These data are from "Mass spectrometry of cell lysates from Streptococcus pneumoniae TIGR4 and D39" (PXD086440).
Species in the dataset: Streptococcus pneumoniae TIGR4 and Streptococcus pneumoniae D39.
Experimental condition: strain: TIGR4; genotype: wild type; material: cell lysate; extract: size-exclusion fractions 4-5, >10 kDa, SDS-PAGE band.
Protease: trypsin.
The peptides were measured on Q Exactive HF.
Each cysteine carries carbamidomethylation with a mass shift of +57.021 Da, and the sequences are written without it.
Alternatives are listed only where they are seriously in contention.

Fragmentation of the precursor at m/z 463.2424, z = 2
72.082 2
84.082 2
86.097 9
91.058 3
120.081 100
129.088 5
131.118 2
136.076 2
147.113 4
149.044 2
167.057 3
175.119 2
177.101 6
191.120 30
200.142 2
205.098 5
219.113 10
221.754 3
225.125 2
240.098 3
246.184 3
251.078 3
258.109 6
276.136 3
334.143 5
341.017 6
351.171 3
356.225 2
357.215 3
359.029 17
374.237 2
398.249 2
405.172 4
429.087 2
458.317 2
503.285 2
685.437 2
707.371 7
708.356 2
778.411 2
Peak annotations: Imm-V at 72.082; Imm-K-NH3 at 84.082; Imm-F at 120.081; y1+ at 147.113; int(GF-CO) at 177.101; a2+ at 191.120; int(GF) at 205.098; b2+ at 219.113; int(EQ-H2O) at 240.098; y2+ at 246.184; int(EQ) at 258.109; b3+ at 276.136; int(GFE) at 334.143; y3-NH3+ at 357.215; y3+ at 374.237; y4+ at 503.285; y6+ at 707.371; y7+ at 778.411
Match: FAGFEQVK [near certain, 99%]
Modified residues: none; Molecular formula: C44H64N10O12; Error: -0.3 ppm; Cleavages seen: 7 of 7; Source protein: Galactose-1-phosphate uridylyltransferase 2 (galT2, Q97NZ7); Position in protein: 286-293; Order not fixed by the main ion series: none